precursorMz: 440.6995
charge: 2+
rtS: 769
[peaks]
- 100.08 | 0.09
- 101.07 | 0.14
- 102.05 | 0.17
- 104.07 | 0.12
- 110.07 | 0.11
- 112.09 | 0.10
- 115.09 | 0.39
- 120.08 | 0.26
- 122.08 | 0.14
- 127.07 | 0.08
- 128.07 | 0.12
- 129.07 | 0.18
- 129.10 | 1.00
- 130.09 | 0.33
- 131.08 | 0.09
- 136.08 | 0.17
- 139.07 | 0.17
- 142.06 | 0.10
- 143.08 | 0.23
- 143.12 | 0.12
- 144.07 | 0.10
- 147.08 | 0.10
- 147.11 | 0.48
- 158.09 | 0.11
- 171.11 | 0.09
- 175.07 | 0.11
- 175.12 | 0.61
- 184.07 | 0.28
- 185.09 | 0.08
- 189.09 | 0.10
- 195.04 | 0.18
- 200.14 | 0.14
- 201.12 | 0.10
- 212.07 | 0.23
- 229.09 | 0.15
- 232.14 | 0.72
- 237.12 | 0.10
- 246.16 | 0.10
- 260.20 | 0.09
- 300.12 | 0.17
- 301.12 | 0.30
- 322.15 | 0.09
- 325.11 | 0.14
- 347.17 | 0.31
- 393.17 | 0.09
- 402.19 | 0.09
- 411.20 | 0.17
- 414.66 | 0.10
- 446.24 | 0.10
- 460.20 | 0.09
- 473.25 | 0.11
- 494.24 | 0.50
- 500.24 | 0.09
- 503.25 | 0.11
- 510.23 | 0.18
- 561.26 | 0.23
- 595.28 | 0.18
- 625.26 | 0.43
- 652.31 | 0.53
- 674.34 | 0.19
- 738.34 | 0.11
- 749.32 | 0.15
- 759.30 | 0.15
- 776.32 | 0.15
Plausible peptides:
* NNGTFDGR (confidence 99%)
Modifications: none
Chemical formula: C35H53N13O14
Calculated monoisotopic mass: 879.3835 Da
Bonds covered: 6 of 7
Peak annotations: 175.12 = y1, 232.14 = y2, 347.17 = y3, 494.24 = y4, 595.28 = y5, 652.31 = y6, 229.09 = b2, 158.09 = y1-NH3, 749.32 = y7-NH3, 212.07 = b2-NH3, 112.09 = immonium R-NH3, 120.08 = immonium F

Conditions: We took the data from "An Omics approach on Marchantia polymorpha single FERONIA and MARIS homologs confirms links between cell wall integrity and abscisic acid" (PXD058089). Derived from Marchantia polymorpha. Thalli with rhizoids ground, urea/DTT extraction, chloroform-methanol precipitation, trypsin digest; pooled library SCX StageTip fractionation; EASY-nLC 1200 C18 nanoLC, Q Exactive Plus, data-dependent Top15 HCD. Recorded for this sample: run type: fraction series; material: thallus with rhizoids; pooled conditions: Tak-1, Tak-2, Mpfer-1, Mpmri-1; extract: strong cation exchange fractionation; fraction: SCX fraction 6. enzyme=trypsin. Recorded with HCD fragmentation (instrument: Q Exactive Plus).